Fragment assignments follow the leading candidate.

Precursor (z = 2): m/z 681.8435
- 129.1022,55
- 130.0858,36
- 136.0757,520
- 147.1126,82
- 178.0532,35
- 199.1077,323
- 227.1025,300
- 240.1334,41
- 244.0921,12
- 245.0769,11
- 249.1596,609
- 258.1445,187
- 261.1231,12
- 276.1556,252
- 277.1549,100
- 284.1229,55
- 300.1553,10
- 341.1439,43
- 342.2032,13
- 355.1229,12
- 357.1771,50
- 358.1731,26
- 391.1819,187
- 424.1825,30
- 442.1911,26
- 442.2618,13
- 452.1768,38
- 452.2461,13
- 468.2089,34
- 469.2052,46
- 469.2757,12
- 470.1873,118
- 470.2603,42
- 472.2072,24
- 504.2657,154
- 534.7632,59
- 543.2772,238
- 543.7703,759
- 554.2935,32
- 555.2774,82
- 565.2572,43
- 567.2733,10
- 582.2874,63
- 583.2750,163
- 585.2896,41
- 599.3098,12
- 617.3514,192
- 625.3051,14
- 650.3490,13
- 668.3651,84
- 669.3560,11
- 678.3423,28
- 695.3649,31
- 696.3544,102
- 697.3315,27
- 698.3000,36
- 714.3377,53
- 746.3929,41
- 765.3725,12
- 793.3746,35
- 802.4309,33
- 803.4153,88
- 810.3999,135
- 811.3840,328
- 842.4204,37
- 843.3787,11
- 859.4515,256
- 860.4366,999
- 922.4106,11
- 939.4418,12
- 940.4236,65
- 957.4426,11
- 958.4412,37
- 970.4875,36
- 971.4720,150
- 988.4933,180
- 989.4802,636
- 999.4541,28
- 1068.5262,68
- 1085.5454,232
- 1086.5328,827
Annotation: 860.4366 = y8 | 1086.5328 = y10 | 543.7703 = y10++ | 989.4802 = y9 | 249.1596 = a2 | 136.0757 = imm Y | 199.1077 = internal PE-CO | 227.1025 = internal PE | 276.1556 = y2 | 617.3514 = y5 | 258.1445 = y2-H2O | 391.1819 = y3 | 583.2750 = internal PEGGQ(+0.98)L | 504.2657 = y4 | 971.4720 = y9-H2O | 470.1873 = internal PEGGQ(+0.98) | 277.1549 = b2 | 803.4153 = y7 | 147.1126 = y1 | 1068.5262 = y10-H2O | 534.7632 = y10-H2O++ | 284.1229 = internal PEG | 129.1022 = y1-H2O | 357.1771 = internal GGQ(+0.98)L | 341.1439 = internal PEGG | 746.3929 = y6 | 842.4204 = y8-H2O | 130.0858 = y1-NH3 | 625.3051 = y11++ | 342.2032 = internal LLD | 244.0921 = internal EGG | 261.1231 = internal YP | 245.0769 = internal DE | 300.1553 = internal GQ(+0.98)L
Proposed peptide: LYPEGGQ(+0.98)LLDEK
Certainty: secure
PTMs: deamidation on Q7; Calculated monoisotopic mass: 1361.6715 Da; Share of listed intensity explained: 72%; Backbone bonds with an ion: 11 of 11; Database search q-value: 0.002; From protein: Sestrin-2 (SESN2, P58004); Protein's organism: Homo sapiens; Observed mass: 1361.672 Da

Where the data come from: Sample species: Homo sapiens. The sample: strain: HepG2; material: cell lysate; extract: anti-Flag pull-down; time: 24 h after adenovirus. Proteins were cut into peptides with trypsin. How were the spectra acquired? On Orbitrap Fusion, using HCD.